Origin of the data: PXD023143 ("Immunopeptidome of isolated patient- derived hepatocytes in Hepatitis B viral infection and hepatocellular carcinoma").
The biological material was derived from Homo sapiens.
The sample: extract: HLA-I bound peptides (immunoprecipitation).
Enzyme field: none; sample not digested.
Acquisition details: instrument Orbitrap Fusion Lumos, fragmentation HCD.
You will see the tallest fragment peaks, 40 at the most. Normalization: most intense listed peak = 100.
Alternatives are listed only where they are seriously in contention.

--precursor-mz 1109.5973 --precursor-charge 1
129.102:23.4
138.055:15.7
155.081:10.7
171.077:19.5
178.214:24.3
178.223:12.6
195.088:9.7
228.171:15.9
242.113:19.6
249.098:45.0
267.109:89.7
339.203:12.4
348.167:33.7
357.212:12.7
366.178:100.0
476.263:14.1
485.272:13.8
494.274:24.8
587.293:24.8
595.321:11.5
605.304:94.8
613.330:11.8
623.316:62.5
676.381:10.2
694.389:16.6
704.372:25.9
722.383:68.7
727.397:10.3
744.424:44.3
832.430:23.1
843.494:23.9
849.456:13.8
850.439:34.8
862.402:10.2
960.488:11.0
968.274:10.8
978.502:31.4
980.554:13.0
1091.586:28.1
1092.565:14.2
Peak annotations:
744.424,y6
843.494,y7
980.554,y8
267.109,b2
366.178,b3
494.274,b4
623.316,b5
722.383,b6
850.439,b7
978.502,b8
727.397,y6-NH3
476.263,b4-H2O
605.304,b5-H2O
704.372,b6-H2O
832.430,b7-H2O
960.488,b8-H2O
595.321,a5
694.389,a6
1091.586,parent-H2O
1092.565,parent-NH3
228.171,internal-VK
339.203,internal-VKE-H2O
357.212,internal-VKE
485.272,internal-KEVQ
Peptide call: EHVKEVQQL, probability 0.99
PTMs: none
Formula: C48H80N14O16
Calculated monoisotopic mass: 1108.5877 Da
Bonds covered: 8 of 8
Neutral mass: 1108.590 Da
Residues whose order the peaks leave open: none